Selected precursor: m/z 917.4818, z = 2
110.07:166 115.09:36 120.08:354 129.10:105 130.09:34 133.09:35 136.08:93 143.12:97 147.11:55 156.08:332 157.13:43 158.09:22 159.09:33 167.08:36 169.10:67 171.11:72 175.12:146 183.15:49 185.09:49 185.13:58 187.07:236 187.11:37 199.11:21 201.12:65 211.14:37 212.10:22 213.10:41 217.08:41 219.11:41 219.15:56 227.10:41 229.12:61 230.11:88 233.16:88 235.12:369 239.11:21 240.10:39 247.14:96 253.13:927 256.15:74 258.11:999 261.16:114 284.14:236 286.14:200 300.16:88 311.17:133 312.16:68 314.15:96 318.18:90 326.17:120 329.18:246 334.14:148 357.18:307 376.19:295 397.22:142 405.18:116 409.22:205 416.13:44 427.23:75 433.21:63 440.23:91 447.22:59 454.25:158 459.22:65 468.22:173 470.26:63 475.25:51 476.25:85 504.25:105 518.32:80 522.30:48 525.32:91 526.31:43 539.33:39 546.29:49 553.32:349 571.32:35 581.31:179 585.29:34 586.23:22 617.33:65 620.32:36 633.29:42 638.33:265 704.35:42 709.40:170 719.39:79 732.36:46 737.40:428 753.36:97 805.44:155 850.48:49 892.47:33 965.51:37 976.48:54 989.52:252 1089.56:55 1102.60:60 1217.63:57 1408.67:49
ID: ADAVFLDLPSPWIGVPH
Assignment confidence: tentative
Competing matches: ADAVFLDLPSPWLGVPH (tentative)
These differ only by I and L, which have the same mass.
Explained peaks (top candidate): 110.07 = imm. H; 120.08 = imm. F; 156.08 = y1; 159.09 = imm. W; 187.07 = b2; 230.11 = a3; 235.12 = y2-H2O; 240.10 = b3-H2O; 253.13 = y2; 258.11 = b3; 286.14 = int. DAV; 318.18 = int. AVF; 326.17 = int. DLP; 329.18 = a4; 357.18 = b4; 376.19 = int. FLD; 397.22 = int. PWI; 409.22 = y4; 433.21 = int. DAVF; 454.25 = int. PWIG; 468.22 = int. PSPW; 475.25 = int. VFLD; 476.25 = a5; 504.25 = b5; 522.30 = y5; 553.32 = int. PWIGV; 581.31 = int. PSPWI; 617.33 = b6; 638.33 = int. PSPWIG; 732.36 = b7; 805.44 = y7; 892.47 = y8; 989.52 = y9; 1102.60 = y10; 1217.63 = y11

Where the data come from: Species in the dataset: Spodoptera frugiperda and Trichoplusia ni. Conditions of this sample: strain: Sf21; material: cells; extract: tryptic peptides, high pH reversed-phase prefractionated; method: MaxQuant Andromeda peak list, HCD FTMS. Digestion enzyme: trypsin. Processing: isotope clusters collapsed and converted to charge 1; other peaks left as measured.